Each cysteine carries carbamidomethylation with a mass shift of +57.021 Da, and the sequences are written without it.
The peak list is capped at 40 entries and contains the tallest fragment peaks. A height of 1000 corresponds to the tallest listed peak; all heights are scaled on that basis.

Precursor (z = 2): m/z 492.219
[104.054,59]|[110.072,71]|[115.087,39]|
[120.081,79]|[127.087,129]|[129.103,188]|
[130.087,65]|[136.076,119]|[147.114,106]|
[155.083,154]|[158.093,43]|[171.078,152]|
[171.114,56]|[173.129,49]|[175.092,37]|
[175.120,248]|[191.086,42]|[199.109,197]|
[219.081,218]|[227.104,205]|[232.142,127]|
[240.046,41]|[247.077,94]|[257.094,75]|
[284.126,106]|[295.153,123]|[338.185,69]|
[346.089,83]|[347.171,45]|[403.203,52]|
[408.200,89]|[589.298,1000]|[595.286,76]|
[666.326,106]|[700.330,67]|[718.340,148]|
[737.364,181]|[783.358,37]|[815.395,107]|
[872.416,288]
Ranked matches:
- DMAAQEYR: 99%
Modifications: none
Chemical formula: C40H62N12O15S
Share of listed intensity explained: 23%
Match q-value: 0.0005
Observed mass: 982.423 Da
Order taken from the database: D1-M2, Q5-E6
Labelled peaks: 104.054 (imm(M)); 136.076 (imm(Y)); 158.093 (y1-NH3); 175.120 (y1); 219.081 (a2); 247.077 (b2); 338.185 (y2); 595.286 (y4); 666.326 (y5); 737.364 (y6)

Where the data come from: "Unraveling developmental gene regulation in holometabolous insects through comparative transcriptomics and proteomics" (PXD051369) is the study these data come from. Origin (species): Bombyx mori. Recorded for this sample: material: whole animal; time: egg, freshly laid (white); stage: egg. Protease: trypsin. Precursors were fragmented using HCD; instrument: Orbitrap Exploris 480.